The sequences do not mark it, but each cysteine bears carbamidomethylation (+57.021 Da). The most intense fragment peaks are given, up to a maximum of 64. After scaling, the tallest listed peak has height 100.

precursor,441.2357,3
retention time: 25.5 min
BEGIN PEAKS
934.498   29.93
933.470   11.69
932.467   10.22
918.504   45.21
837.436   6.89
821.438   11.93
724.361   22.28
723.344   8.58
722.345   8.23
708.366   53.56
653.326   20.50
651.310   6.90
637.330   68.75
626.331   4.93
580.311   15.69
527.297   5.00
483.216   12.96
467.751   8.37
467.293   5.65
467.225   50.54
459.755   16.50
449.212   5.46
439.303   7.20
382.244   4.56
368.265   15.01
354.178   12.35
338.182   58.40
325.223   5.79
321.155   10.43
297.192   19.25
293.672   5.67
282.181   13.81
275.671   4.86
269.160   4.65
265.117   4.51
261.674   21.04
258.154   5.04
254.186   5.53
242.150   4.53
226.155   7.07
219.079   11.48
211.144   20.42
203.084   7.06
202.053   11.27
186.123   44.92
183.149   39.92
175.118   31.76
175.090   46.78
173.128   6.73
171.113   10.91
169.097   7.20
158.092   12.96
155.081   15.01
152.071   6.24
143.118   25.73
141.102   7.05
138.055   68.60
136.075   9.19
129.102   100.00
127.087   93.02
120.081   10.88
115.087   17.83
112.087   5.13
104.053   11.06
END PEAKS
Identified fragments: 175.118 (y1); 338.182 (y2); 467.225 (y3); 580.311 (y4); 637.330 (y5); 708.366 (y6); 918.504 (y8); 459.755 (y8++); 219.079 (b2); 158.092 (y1-NH3); 321.155 (y2-NH3); 449.212 (y3-H2O); 155.081 (b2-CH4SO); 242.150 (int. LAG); 282.181 (int. PLA); 104.053 (imm. M); 112.087 (imm. R-NH3); 136.075 (imm. Y)
Plausible peptides:
1. AM[+15.9949]GKPLAGLEYR (confident)
Modified residues: oxidation on M2
Molecular formula: C58H96N16O17S
Protein's organism: Pseudoramibacter alactolyticus
Precursor neutral mass: 1320.685 Da
Order taken from the database: A1-M2, G3-K4, P5-L6

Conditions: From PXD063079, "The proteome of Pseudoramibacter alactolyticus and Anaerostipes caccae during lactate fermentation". Species in the dataset: Anaerostipes caccae and Pseudoramibacter alactolyticus. Proteomics of the chain-elongating bacteria Pseudoramibacter alactolyticus and Anaerostipes caccae grown on lactate with added acetate. For P. alactolyticus, the effect of leaving out acetate on the soluble proteome was also tested by comparing cultures grown on lactate with and without acetate. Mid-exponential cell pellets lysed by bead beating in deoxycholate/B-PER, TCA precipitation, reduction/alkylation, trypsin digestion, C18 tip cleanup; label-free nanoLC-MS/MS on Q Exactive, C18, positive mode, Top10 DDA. Protein digestion was performed with trypsin. Setup: Q Exactive, HCD.